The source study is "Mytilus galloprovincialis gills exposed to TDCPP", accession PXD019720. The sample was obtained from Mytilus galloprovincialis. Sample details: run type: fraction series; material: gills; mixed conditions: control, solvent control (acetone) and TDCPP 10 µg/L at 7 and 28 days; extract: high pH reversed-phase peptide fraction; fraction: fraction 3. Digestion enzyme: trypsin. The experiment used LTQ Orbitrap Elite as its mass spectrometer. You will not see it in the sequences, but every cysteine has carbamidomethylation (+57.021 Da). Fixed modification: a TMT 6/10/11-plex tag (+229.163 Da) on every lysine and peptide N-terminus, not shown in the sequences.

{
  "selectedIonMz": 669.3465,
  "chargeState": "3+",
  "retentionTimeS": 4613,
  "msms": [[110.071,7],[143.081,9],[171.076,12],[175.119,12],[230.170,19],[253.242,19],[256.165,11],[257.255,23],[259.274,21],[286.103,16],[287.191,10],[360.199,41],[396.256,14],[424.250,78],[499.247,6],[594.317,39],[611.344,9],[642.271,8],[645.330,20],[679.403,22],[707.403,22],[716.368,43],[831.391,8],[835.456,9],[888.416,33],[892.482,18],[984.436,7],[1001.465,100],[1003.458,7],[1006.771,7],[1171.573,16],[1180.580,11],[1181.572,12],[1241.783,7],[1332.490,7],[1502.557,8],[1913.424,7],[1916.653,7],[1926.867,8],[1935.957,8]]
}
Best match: GHP(ox)GIQGLP(ox)GDAGLDGQR
P(correct): 75%
Other possibilities: something else (prob. 25%)
Neutral mass: 2005.018 Da
Peak assignments: 110.07 imm. H; 143.08 int. P(ox)G-28; 171.08 int. P(ox)G; 175.12 y1; 230.17 whole tag; 286.10 int. P(ox)GD; 287.19 b1; 360.20 y3; 396.26 a2; 424.25 b2; 594.32 b4; 645.33 y6; 679.40 a5; 707.40 b5; 716.37 y7; 831.39 y8; 835.46 b6; 888.42 y9; 892.48 b7; 984.44 y10-17; 1001.47 y10; 1171.57 y12